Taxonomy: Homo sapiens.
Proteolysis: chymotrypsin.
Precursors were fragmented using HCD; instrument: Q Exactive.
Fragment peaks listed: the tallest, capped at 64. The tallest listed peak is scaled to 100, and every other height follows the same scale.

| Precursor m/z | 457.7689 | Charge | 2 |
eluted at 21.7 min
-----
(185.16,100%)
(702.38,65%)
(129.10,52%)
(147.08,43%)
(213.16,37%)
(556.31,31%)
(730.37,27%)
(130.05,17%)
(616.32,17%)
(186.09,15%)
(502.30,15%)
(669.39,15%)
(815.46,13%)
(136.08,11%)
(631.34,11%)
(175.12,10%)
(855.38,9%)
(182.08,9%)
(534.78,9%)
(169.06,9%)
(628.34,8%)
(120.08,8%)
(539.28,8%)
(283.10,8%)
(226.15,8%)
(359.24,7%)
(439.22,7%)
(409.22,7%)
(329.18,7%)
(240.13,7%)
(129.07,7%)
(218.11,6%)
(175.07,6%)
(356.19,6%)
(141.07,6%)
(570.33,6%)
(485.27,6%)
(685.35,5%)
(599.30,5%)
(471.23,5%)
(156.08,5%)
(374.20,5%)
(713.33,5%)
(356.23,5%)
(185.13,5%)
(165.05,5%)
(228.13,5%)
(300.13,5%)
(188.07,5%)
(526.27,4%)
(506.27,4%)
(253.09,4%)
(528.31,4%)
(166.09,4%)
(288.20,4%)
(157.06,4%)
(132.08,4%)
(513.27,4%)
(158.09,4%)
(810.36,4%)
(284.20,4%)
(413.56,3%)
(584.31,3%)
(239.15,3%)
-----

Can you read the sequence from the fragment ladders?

The precursor ion at m/z 457.7689 carries charge 2+, so its neutral mass is 913.523 Da.

y series read C-terminus first; origin at water plus a proton (19.018):
y1 147.08: +128.06 = Q
y3 374.20: +227.12 = tentatively A + R, or L/I + N, or Q + V, order unknown
y4 502.30: +128.10 = K
y5 631.34: +129.04 = E
y6 702.38: +71.04 = A
y7 815.46: +113.08 = L/I
Gap from the last y ion to MH+: 99.07 = V

Starting from a proton (1.007), the b series reads from the N-terminus:
b2 213.16: +212.15 = tentatively L/I + V, order unknown
b3 284.20: +71.04 = A
b? 669.39: +385.19 = a stretch that the mass alone does not identify
The gap from the last b ion to the whole peptide (MH+, less water) is 227.13, which corresponds to tentatively A + R, or L/I + N, or Q + V, order unknown

Joining the ladders at b 669.39 and y 374.20: 128.05 = Q
Joining the ladders at b 669.39 and y 147.08: 99.07 = V

Peptide match VLAEKQVQ; calc. mass 913.523 Da. These steps cannot tell L from I.

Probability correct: 0.99
Peak identities:
- y1+, 147.08
- y3+, 374.20
- y4+, 502.30
- y5+, 631.34
- y6+, 702.38
- y7+, 815.46
- b2+, 213.16
- b3+, 284.20
- b6+, 669.39
- y1-H2O+, 129.07
- y1-NH3+, 130.05
- y2-H2O+, 228.13
- y3-H2O+, 356.19
- y4-NH3+, 485.27
- y6-NH3+, 685.35
- a2+, 185.16
- internal-LA, 185.13
- internal-AEK, 329.18